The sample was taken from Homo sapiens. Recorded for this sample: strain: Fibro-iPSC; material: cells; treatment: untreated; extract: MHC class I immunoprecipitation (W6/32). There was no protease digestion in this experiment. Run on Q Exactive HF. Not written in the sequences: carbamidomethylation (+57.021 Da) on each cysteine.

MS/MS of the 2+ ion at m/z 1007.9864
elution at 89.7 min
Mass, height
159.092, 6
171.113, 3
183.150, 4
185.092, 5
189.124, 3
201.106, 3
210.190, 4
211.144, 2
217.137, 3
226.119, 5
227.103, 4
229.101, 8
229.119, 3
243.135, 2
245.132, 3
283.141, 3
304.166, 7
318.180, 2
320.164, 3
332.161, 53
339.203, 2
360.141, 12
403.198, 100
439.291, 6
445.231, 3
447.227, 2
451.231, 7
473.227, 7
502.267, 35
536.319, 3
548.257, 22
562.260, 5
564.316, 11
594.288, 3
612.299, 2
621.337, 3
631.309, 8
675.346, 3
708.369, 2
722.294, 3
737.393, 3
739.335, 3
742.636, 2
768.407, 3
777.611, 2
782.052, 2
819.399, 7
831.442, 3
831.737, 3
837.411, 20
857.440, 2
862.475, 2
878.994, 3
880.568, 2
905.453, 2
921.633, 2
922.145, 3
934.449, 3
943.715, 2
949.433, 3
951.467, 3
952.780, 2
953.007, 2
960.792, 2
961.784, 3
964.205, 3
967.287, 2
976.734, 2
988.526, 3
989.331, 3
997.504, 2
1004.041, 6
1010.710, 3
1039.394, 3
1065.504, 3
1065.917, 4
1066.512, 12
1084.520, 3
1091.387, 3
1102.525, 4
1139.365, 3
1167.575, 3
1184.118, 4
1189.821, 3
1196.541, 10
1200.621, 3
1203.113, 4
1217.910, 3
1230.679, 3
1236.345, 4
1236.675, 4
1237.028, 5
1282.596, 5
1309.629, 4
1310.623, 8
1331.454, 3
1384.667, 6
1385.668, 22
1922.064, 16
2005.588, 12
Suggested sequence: (ac)-AAFAVEPQGPALGSEPMMLG (99%)
Formula: C89H139N21O28S2
Matched intensity: 48%
Backbone bonds with an ion: 9 of 19
Taxon: Homo sapiens
Precursor neutral mass: 2013.958 Da
Assigned peaks: 171.113 [y2-H2O]; 185.092 [b2]; 189.124 [y2]; 226.119 [GPA internal]; 283.141 [PQG internal]; 304.166 [a3]; 318.180 [FAV internal]; 320.164 [y3]; 332.161 [b3]; 339.203 [GPAL internal]; 360.141 [PMM internal]; 403.198 [b4]; 447.227 [FAVE internal]; 451.231 [PQGPA internal]; 473.227 [PMML internal]; 502.267 [b5]; 548.257 [y5]; 564.316 [PQGPAL internal]; 631.309 [b6]; 1084.520 [y11-H2O]; 1102.525 [y11]; 1384.667 [y14]